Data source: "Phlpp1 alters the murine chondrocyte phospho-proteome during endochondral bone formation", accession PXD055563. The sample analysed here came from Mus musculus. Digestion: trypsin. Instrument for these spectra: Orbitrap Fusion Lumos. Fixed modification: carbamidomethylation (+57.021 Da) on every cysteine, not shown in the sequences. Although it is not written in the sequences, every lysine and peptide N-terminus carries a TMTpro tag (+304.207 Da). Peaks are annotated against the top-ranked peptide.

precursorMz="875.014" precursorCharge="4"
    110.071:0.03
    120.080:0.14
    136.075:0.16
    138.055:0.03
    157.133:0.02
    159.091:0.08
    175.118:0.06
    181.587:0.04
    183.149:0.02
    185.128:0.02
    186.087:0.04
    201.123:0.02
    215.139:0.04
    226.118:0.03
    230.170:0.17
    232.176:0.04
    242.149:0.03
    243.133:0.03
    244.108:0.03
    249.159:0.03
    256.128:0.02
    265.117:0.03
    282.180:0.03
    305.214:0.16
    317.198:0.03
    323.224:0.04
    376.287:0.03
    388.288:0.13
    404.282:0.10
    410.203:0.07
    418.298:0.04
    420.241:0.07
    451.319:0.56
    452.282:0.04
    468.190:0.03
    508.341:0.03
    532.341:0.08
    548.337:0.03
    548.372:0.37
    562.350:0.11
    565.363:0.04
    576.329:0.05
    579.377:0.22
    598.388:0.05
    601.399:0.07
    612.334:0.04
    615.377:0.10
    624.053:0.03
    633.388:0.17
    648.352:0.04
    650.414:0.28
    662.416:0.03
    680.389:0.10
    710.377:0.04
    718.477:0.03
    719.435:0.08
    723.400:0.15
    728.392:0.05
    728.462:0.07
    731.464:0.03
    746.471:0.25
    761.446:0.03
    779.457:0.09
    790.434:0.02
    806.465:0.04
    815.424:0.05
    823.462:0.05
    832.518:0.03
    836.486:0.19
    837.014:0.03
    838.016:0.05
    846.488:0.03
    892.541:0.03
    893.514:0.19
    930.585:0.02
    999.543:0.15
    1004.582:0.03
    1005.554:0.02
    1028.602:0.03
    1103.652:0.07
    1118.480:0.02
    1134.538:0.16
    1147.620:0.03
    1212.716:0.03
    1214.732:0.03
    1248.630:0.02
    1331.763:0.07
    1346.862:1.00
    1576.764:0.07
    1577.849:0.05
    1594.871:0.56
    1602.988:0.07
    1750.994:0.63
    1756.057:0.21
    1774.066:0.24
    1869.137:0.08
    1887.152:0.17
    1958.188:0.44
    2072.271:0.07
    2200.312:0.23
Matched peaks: 451.319 -> y1 | 579.377 -> y2 | 650.414 -> y3 | 836.486 -> y4 | 893.514 -> y5 | 404.282 -> b1 | 532.341 -> b2 | 633.388 -> b3 | 746.471 -> b4 | 1346.862 -> b7 | 837.014 -> b11 2+ | 1774.066 -> b12 | 1887.152 -> b13 | 1958.188 -> b14 | 2200.312 -> b16 | 562.350 -> y2-NH3 | 317.198 -> y3-NH3 2+ | 615.377 -> b3-H2O | 728.462 -> b4-H2O | 1756.057 -> b12-H2O | 1869.137 -> b13-H2O | 376.287 -> a1 | 718.477 -> a4 | 157.133 -> internal LA-CO | 185.128 -> internal LA | 186.087 -> internal QG | 215.139 -> internal TL | 242.149 -> internal LQ | 243.133 -> internal LE | 244.108 -> internal GW | 256.128 -> internal PSA | 282.180 -> internal LPA | 601.399 -> internal PAK | 136.075 -> immonium Y | 159.091 -> immonium W | 305.214 -> tag ion
Likeliest peptide: VQTLPAKPSAATLALEYLQGWAQK (0.99)
Mods: only the fixed ones; Molecular formula: C143[13C]21H265N33[15N]6O43; Calculated monoisotopic mass: 3496.0275 Da; Intensity explained: 53%; Backbone bonds with an ion: 15 of 23; Order not fixed by the main ion series: P5-K7, P8-A11, L15-E16, Y17-Q19